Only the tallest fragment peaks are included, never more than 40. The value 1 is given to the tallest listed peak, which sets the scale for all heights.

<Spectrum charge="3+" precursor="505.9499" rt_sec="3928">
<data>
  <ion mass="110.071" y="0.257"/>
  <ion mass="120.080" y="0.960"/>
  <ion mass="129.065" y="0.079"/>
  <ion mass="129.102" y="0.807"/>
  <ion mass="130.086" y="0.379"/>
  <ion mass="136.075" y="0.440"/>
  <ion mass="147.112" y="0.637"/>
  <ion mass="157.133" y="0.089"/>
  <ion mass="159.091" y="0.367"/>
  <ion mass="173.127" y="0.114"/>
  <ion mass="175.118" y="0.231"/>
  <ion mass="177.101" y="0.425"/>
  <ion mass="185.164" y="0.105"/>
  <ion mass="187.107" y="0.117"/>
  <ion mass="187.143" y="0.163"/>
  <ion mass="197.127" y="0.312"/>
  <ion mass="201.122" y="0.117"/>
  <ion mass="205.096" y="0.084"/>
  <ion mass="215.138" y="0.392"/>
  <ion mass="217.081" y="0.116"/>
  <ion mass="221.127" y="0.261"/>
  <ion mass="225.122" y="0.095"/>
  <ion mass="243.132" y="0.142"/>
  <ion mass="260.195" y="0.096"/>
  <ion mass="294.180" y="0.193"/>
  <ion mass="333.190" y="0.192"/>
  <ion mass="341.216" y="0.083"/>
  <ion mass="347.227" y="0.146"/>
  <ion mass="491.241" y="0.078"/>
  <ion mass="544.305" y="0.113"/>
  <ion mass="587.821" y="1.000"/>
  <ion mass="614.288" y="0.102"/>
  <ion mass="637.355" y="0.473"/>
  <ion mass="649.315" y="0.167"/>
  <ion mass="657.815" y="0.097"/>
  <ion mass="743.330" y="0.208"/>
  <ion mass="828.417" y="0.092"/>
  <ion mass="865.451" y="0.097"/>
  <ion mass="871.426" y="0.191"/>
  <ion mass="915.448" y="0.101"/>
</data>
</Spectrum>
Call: ELVSNRVELESLK, secure
Monoisotopic mass: 1514.8304 Da
Precursor mass error: -1.7 ppm
Matched intensity: 42%
Protein match: Huntingtin-interacting protein 1 (HIP1, A0A671WX58)
Precursor neutral mass: 1514.828 Da
Fragment matches: 147.112 [y1], 260.195 [y2], 347.227 [y3], 544.305 [y9^2+], 587.821 [y10^2+], 637.355 [y11^2+], 243.132 [b2], 129.102 [y1-18], 130.086 [y1-17], 225.122 [b2-18], 215.138 [a2]

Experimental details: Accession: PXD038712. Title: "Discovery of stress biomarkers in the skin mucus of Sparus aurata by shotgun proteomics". Material from Sparus aurata was analysed. Sample conditions: material: skin mucus; treatment: hypoxia. Digest: trypsin. The mass spectrometer used for acquisition was Q Exactive.